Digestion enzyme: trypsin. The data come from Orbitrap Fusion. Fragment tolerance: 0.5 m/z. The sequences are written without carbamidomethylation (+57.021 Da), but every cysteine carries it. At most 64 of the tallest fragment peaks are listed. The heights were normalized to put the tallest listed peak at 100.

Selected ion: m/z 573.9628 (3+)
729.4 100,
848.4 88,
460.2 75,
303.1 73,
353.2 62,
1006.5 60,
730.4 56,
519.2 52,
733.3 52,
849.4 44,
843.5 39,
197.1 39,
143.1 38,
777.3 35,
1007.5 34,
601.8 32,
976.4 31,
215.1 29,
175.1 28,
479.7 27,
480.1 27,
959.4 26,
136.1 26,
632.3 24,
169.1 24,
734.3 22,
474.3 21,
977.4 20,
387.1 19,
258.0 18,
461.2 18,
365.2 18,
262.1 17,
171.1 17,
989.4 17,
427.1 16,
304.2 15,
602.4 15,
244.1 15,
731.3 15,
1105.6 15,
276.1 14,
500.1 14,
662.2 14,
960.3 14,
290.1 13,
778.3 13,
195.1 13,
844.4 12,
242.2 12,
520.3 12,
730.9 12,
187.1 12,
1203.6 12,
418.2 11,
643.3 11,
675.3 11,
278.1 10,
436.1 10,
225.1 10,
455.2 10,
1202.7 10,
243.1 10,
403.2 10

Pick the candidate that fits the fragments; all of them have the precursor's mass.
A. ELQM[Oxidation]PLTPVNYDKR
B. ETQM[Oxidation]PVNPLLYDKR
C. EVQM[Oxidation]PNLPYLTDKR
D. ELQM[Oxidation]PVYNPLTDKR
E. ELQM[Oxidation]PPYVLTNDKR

D fits best. Matched b and y ions per candidate: 8 for A, 3 for B, 5 for C, 14 for D and 8 for E.

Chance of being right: 99%
Annotated peaks: y6+ = 729.4 | y2+ = 303.1 | b3-H2O+ = 353.2 | y8+ = 1006.5 | y6+ isotope = 730.4 | y4+ = 519.2 | y7+ = 843.5 | y8+ isotope = 1007.5 | y10++ or b10++ = 601.8 | a2+ = 215.1 | y1+ = 175.1 | Y immonium = 136.1 | y5+ = 632.3 | y6++ = 365.2 | y8-NH3+ = 989.4 | y9+ = 1105.6 | b4-H2O+ = 500.1 | y7+ isotope = 844.4 | y4+ isotope = 520.3 | y3+ = 418.2 | y11++ = 675.3 | b2-H2O+ = 225.1 | y10+ = 1202.7